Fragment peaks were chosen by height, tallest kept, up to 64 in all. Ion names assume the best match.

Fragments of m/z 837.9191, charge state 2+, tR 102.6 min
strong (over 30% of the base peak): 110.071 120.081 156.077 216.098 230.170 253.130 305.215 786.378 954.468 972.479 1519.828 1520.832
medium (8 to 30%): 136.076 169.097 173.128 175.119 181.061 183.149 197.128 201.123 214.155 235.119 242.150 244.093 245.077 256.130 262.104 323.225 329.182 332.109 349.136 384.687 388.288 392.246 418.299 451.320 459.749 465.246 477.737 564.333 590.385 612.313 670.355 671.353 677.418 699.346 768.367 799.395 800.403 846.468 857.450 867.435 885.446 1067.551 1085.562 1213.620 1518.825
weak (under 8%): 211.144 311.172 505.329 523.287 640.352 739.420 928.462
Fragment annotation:
- 262.104: y2
- 349.136: y3
- 465.246: b1
- 612.313: b2
- 699.346: b3
- 786.378: b4
- 885.446: b5
- 972.479: b6
- 1085.562: b7
- 1213.620: b8
- 244.093: y2-H2O
- 245.077: y2-NH3
- 332.109: y3-NH3
- 768.367: b4-H2O
- 867.435: b5-H2O
- 954.468: b6-H2O
- 1067.551: b7-H2O
- 671.353: a3
- 857.450: a5
- 311.172: int(SLQ-H2O)
- 329.182: int(SLQ)
- 120.081: Imm-F
- 305.215: tag ion
Peptide call: (tmtpro)-C(cam)FSSVSLQLSQD
Match confidence: 99%
Lower-ranked matches: -
PTMs: a TMTpro tag on the N-terminus and carbamidomethylation on C1; Elemental formula: C65[13C]7H116N16[15N]2O25S; Mass error: -1.1 ppm; Explained intensity: 39%; Bonds covered: 10 of 11; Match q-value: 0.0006; Protein: Caveolin-2 (CAV2, P51636); Residues: 151-162

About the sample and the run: The biological material was derived from Homo sapiens. The proteins had been digested by trypsin. Fragmentation by HCD; spectra measured on Orbitrap Exploris 480.